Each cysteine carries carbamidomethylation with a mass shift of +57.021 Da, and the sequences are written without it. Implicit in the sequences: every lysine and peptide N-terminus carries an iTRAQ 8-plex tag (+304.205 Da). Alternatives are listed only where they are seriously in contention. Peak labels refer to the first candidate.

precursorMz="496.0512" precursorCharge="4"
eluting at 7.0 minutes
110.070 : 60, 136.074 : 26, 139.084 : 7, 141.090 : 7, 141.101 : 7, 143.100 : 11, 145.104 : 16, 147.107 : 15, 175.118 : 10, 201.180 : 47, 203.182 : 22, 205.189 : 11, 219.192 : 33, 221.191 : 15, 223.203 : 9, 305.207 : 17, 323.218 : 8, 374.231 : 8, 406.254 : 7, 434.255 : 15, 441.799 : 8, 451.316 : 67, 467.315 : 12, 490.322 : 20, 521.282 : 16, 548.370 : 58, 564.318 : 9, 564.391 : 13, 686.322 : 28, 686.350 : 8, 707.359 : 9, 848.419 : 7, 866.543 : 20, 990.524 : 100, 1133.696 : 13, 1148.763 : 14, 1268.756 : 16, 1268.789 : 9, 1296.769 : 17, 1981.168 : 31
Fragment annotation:
- 451.32: y1
- 110.07: H immonium
- 548.37: y2
- 136.07: Y immonium
- 490.32: b3++
- 866.54: b2
- 1296.77: b6
- 434.26: b1
- 1133.70: b5
- 406.25: a1
Sequences that fit:
#1 EKLPGYHPK (prob. 99%)
Modifications: only the fixed ones
Formula: C71[13C]21H149N22[15N]3O22
Monoisotopic mass: 1980.1925 Da
Precursor mass error: -8.4 ppm
Bond coverage: 7 of 8
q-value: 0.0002

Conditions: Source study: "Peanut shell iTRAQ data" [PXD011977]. Derived from Arachis hypogaea. Sample conditions: run type: fraction series; material: shell; extract: high-pH reversed-phase peptide fraction; itraq channels: mixed treatment conditions. The protease here was trypsin. Mass spectrometer used: TripleTOF 5600.